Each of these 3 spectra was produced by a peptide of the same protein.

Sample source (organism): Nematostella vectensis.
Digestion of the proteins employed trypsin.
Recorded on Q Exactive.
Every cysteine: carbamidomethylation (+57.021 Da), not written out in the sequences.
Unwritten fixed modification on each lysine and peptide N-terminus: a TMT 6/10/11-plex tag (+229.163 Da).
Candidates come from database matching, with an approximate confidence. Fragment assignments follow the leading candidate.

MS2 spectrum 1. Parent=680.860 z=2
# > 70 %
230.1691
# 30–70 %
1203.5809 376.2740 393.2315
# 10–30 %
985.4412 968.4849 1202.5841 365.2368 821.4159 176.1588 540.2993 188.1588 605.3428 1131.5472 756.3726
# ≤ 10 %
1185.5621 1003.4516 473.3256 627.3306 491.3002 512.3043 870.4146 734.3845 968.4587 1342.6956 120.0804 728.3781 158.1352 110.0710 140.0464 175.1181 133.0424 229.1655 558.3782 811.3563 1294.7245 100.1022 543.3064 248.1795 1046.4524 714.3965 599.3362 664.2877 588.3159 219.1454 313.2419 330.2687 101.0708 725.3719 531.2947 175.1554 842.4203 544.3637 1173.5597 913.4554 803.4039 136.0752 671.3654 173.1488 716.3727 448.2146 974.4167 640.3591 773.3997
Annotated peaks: y1 (376.27), y2 (491.30), y3 (605.34), y4 (734.38), y5 (821.42), y6 (968.48), b1 (393.23), b2 (540.30), b3 (627.33), b4 (756.37), b5 (870.41), b6 (985.44), y3-NH3 (588.32), y4-H2O (716.37), y5-H2O (803.40), a1 (365.24), a2 (512.30), a3 (599.34), a4 (728.38), a5 (842.42), immonium F (120.08), immonium Y (136.08), intact tag (230.17)
Proposed peptides:
1) YFSENDK	0.99

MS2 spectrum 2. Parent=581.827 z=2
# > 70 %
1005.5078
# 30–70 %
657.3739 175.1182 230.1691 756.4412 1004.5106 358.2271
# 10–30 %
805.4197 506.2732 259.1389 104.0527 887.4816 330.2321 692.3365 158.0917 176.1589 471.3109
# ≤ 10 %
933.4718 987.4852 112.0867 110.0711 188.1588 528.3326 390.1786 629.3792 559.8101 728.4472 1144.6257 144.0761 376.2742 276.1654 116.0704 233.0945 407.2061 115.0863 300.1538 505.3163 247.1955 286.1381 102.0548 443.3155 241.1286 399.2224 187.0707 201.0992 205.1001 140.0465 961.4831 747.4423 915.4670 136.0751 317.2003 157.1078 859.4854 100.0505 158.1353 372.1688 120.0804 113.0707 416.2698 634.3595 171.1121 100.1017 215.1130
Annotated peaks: y1 (175.12), y2 (276.17), y3 (407.21), y4 (506.27), y6 (692.34), y7 (805.42), b1 (358.23), b2 (471.31), b3 (528.33), b4 (657.37), b5 (756.44), b6 (887.48), y1-H2O (157.11), y1-NH3 (158.09), y2-NH3 (259.14), y3-NH3 (390.18), a1 (330.23), a2 (443.32), a4 (629.38), a5 (728.45), a6 (859.49), internal LG (171.11), internal GE (187.07), internal MT-CO (205.10), internal MT (233.09), internal GEV (286.14), internal LGE (300.15), internal LGEV (399.22), immonium E (102.05), immonium M (104.05), immonium R-NH3 (112.09), intact tag (230.17)
Proposed peptides:
1) QLGEVMTR	0.99

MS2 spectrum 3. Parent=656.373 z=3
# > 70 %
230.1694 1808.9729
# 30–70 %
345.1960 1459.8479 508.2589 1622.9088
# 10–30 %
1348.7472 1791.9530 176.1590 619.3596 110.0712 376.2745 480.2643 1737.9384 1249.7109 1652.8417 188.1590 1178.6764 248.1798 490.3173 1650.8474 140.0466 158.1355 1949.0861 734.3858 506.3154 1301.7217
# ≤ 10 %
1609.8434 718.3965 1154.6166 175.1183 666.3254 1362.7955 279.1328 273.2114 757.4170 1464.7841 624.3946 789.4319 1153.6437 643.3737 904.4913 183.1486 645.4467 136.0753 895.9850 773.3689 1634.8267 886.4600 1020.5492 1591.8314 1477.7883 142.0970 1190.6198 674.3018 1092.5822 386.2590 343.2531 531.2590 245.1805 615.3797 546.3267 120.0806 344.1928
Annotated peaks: y1 (376.27), y2 (490.32), y3 (619.36), y4 (734.39), y5++ (546.33), y6 (1178.68), y7 (1249.71), y8 (1362.80), y9 (1459.85), y10 (1622.91), b1 (345.20), b2 (508.26), b4 (718.40), b5 (789.43), b8 (1348.75), b9 (1477.79), b10 (1591.83), a2 (480.26), immonium Y (136.08), intact tag (230.17)
Proposed peptides:
1) DYPLASKDENK	0.99

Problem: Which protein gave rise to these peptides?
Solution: Inosine-5'-monophosphate dehydrogenase (NEMVEDRAFT_v1g177384, A7RG06).

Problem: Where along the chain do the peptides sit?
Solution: QLGEVMTR (174-181), DYPLASKDENK (232-242), YFSENDK (430-436).

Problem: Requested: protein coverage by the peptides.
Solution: They cover 26 of 514 residues (5%).